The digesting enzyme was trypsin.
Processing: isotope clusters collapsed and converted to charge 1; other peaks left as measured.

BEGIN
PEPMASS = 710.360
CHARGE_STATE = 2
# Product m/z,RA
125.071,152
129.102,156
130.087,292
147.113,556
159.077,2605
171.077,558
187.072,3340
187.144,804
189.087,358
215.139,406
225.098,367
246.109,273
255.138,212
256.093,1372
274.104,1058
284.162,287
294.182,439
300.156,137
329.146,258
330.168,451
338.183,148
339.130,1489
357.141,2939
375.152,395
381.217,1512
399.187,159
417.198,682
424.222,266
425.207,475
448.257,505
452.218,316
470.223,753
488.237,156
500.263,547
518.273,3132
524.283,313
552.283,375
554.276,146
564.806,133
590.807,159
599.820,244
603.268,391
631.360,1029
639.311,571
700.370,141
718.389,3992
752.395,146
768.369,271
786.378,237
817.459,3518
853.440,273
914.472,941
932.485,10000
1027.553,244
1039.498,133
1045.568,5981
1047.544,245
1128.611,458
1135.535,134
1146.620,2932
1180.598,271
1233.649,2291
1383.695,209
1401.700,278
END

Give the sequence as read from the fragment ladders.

Precursor m/z 710.360 at 2+ works out to 1418.705 Da neutral mass.

y series | from C-terminus | start H2O + H+ (19.018):
y1 147.113: +128.095 = K
y2 294.182: +147.069 = F
y3 381.217: +87.035 = S
y4 518.273: +137.056 = H
y5 631.360: +113.087 = L/I
y6 718.389: +87.029 = S
y7 817.459: +99.070 = V
y8 932.485: +115.026 = D
y9 1045.568: +113.083 = L/I
y10 1146.620: +101.052 = T
y11 1233.649: +87.029 = S
End of the y ladder to MH+: 186.06 = possibly W, or A + D, or E + G (order not shown)

The b ladder begins at 1.007 (a proton) and is read from the N-terminus:
b? 187.072: +186.065 = possibly W, or A + D, or E + G (order not shown)
b? 274.104: +87.032 = S
b? 375.152: +101.048 = T
b? 488.237: +113.085 = L/I
b? 603.268: +115.031 = D
b? 1039.498: +436.230 = a gap, left open
Spacing between the final b ion and MH+ minus water: 362.20 = a gap, left open

Putting the steps together: {186.065}STLDVSLHSFK. This is not a full sequence. Any L could be I.

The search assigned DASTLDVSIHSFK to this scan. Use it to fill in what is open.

186.065 Da is DA, whose residues add up to 186.064.
The peptide's calculated mass is 1418.704 Da.

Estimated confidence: 99%
Annotated peaks: 129.10 y1-18, 130.09 y1-17, 147.11 y1, 159.08 a2, 171.08 internal-ST-18, 187.07 b2, 187.14 internal-TL-28, 189.09 internal-ST, 215.14 internal-TL, 225.10 internal-HS, 246.11 a3, 256.09 b3-18, 274.10 b3, 294.18 y2, 330.17 internal-TLD, 338.18 internal-SIH, 357.14 b4-18, 375.15 b4, 381.22 y3, 417.20 internal-STLD, 470.22 b5-18, 488.24 b5, 500.26 y4-18, 518.27 y4, 564.81 y10-18^2, 603.27 b6, 631.36 y5, 718.39 y6, 817.46 y7, 914.47 y8-18, 932.49 y8, 1027.55 y9-18, 1039.50 b10, 1045.57 y9, 1128.61 y10-18, 1146.62 y10, 1233.65 y11